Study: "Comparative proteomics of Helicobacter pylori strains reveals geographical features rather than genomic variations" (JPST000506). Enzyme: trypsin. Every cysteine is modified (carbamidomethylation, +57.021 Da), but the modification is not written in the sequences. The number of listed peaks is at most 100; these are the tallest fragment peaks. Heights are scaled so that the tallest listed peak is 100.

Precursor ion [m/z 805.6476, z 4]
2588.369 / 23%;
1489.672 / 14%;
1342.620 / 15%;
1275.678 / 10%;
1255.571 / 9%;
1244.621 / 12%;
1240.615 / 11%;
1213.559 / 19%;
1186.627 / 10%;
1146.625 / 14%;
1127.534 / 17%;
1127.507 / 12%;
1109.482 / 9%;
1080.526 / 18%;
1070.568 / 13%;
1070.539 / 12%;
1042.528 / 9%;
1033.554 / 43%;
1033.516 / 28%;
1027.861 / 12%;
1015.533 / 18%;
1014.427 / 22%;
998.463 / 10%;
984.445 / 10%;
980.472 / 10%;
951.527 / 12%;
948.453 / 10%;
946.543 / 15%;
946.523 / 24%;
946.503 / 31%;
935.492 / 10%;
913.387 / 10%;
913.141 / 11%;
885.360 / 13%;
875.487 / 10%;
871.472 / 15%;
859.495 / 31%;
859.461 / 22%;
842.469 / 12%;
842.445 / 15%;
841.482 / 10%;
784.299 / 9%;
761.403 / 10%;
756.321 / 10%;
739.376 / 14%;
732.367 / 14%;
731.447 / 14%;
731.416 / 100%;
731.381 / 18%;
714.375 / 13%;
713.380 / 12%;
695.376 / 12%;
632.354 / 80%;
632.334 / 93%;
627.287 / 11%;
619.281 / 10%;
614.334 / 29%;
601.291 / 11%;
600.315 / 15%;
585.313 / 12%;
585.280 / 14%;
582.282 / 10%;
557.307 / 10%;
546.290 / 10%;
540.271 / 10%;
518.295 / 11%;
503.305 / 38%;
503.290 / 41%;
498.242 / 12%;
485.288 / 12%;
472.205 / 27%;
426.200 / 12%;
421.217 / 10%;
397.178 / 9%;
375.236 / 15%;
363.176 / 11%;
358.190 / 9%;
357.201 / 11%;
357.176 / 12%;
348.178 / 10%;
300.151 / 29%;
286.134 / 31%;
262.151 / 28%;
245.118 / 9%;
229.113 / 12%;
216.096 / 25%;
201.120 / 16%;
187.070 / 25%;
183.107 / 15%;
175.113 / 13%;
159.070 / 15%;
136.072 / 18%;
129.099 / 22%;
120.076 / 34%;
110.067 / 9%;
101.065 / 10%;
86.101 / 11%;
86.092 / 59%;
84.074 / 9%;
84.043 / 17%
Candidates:
1) DAIGDLFSQITESAHTEEELSSKVEQLSR, 0.98
PTMs: none; Molecular formula: C136H219N37O53; Calculated monoisotopic mass: 3218.5579 Da; Intensity explained: 38%; Cleavages seen: 17 of 28; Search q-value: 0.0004; Precursor neutral mass: 3218.561 Da
Marked peaks: 84.043 [E-H2O immonium], 187.070 [b_2], 262.151 [y_2], 300.151 [b_3], 357.176 [b_4], 357.201 [y_6-H2O++], 375.236 [y_3], 397.178 [SAHT internal], 472.205 [b_5], 485.288 [y_4-H2O], 503.290 [y_4], 585.280 [b_6], 614.334 [y_5-H2O], 632.334 [y_5], 714.375 [y_6-NH3], 731.416 [y_6], 732.367 [b_7], 841.482 [y_7-H2O], 842.469 [y_7-NH3], 859.495 [y_7], 946.523 [y_8], 1015.533 [y_9-H2O], 1033.554 [y_9], 1042.528 [b_10-H2O], 1080.526 [y_19++], 1146.625 [y_10], 1244.621 [y_22++], 1275.678 [y_11]